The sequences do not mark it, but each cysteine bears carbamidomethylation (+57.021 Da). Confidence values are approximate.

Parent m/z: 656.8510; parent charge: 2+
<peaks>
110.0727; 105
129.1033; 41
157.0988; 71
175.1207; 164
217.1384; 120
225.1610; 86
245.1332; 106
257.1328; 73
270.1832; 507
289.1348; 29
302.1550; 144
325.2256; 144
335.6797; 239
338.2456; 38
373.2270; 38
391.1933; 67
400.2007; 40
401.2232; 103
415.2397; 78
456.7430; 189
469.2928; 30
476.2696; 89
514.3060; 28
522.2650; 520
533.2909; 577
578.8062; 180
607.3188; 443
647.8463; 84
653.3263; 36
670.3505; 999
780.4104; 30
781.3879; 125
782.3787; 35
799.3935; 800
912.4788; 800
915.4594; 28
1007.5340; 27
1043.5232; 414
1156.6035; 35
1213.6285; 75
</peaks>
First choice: VGLMLEHGGLMR (confidence 99%)
Mods: none; Mass error: +6.3 ppm; Backbone bonds with an ion: 10 of 11; Protein match: Coiled-coil domain-containing protein 85C (CCDC85C, A6NKD9); Protein positions: 43-54; Residues whose order the peaks leave open: G9-L10
Interpreted peaks:
imm. H: 110.0727
a(2): 129.1033
b(2): 157.0988
y(1): 175.1207
internal-LM-CO: 217.1384
internal-LM: 245.1332
b(3): 270.1832
y(2)-NH3: 289.1348
internal-GLM: 302.1550
y(6)++: 335.6797
a(4): 373.2270
y(7)-H2O++: 391.1933
y(7)++: 400.2007
b(4): 401.2232
internal-GLML: 415.2397
y(8)++: 456.7430
y(4): 476.2696
b(5): 514.3060
y(9)++: 522.2650
y(5): 533.2909
y(10)++: 578.8062
y(11)++: 607.3188
precursor-H2O++: 647.8463
y(6)-NH3: 653.3263
y(6): 670.3505
b(7): 780.4104
y(7)-H2O: 781.3879
y(7): 799.3935
y(8): 912.4788
b(10): 1007.5340
y(9): 1043.5232
y(10): 1156.6035
y(11): 1213.6285

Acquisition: This sample is of Homo sapiens origin. The proteins were cleaved with trypsin. Fragmentation type: HCD.